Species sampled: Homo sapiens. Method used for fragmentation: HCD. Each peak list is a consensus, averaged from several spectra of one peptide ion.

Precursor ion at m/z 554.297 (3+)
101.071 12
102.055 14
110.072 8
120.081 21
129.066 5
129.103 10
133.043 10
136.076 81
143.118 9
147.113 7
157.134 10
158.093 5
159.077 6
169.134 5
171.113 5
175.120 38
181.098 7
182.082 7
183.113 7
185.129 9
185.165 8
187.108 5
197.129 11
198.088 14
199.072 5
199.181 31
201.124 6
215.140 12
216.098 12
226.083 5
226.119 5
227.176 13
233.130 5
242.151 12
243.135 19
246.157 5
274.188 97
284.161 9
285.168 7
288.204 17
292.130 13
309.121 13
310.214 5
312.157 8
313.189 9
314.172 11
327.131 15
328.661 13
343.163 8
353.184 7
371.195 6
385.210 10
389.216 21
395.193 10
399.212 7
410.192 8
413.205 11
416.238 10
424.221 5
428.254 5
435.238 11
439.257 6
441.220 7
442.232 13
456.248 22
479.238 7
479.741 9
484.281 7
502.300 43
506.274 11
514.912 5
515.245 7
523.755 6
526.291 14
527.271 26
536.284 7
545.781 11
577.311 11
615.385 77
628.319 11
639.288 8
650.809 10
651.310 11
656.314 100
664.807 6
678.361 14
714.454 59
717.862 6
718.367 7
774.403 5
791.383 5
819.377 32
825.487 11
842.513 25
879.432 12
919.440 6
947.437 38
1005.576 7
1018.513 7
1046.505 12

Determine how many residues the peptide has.
It contains 13 residues.

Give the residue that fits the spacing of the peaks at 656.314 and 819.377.
The difference is 163.063, which corresponds to tyrosine (Y), residue mass 163.063.

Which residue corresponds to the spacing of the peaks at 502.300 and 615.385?
Spacing 113.085 -> leucine or isoleucine (L/I), residue mass 113.084.

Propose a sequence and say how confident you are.
RQNQEYQVLLDVR
Assignment confidence: very high, 99%
Other contenders: none found

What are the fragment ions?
{"y1": 175.120, "y2": 274.188, "y3": 389.216, "y4": 502.300, "y5": 615.385, "y6": 714.454, "y7": 842.513, "y8": 1005.576, "b2": 285.168, "b3": 399.212, "b4": 527.271, "b5": 656.314, "b5 2+": 328.661, "b6": 819.377, "b6 2+": 410.192, "b7": 947.437, "b8": 1046.505, "b8 2+": 523.755, "y1-NH3": 158.093, "y7-NH3": 825.487, "b5-NH3": 639.288, "b8-NH3 2+": 515.245, "a5": 628.319, "a6": 791.383, "a7": 919.440, "a8": 1018.513, "internal-LL-CO": 199.181, "internal-LL": 227.176, "internal-YQ": 292.130, "imm. Q": 101.071, "imm. E": 102.055, "imm. Y": 136.076}